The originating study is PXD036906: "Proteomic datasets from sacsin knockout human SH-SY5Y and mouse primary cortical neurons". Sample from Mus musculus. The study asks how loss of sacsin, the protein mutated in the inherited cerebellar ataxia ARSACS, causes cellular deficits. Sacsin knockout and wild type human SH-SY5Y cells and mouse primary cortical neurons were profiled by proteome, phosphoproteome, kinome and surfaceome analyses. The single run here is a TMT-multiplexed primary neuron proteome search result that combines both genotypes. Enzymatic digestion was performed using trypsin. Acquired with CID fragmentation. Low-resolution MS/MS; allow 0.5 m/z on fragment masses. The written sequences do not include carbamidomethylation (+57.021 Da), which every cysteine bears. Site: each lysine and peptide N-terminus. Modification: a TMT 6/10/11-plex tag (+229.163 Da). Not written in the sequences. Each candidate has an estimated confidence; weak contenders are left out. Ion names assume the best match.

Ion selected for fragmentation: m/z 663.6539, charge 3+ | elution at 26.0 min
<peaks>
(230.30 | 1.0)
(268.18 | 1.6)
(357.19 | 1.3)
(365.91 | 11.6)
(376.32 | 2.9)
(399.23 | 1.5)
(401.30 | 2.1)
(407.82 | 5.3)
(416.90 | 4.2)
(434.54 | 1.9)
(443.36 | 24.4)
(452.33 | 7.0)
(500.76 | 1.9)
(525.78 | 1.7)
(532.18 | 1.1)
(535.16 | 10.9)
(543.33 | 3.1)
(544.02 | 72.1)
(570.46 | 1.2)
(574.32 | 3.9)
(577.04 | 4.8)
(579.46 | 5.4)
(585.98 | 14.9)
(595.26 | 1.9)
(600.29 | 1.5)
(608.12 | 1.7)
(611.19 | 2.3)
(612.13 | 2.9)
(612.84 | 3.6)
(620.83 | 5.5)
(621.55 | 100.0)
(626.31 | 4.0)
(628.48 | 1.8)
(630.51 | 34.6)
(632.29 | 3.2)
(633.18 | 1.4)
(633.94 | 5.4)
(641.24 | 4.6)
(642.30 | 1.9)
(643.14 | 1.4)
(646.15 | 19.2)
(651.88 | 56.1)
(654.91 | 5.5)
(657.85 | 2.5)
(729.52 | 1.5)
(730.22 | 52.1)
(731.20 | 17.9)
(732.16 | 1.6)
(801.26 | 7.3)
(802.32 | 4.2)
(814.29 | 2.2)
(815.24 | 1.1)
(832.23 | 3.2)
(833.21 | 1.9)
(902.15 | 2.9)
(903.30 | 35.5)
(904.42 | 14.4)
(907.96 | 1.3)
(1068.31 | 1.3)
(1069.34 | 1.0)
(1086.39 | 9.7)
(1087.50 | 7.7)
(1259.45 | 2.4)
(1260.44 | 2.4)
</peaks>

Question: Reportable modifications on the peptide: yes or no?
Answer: None to report.

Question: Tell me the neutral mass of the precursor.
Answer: Multiplying (m/z − 1.00728) by 3 gives a neutral mass of 1987.940 Da.

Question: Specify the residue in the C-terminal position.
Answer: R, that is, arginine.

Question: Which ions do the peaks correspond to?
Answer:
- y6, 730.22
- y6++, 365.91
- y7, 801.26
- y7++, 401.30
- y10, 1086.39
- y11++, 579.46
- b3, 574.32
- b6, 832.23
- b7, 903.30
- b11, 1259.45
- b11++, 630.51
- b10-H2O++, 585.98
- b11-H2O++, 621.55
- y8-NH3++ or b7-H2O++, 443.36
- b9++ or y10++, 544.02
- y6 isotope, 731.20
- y7 isotope, 802.32
- b6 isotope, 833.21
- b7 isotope, 904.42

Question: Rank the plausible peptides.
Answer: NTENGSAPSTAPTDQNR
Reliability: high, 99%

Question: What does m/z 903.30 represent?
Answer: It is b7 at m/z 903.30: the first 7 residues (NTENGSA), charge 1+.

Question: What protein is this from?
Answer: E3 ubiquitin-protein ligase RNF126 (Rnf126, Q91YL2), residues 46 to 62.

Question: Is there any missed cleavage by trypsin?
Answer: There are none.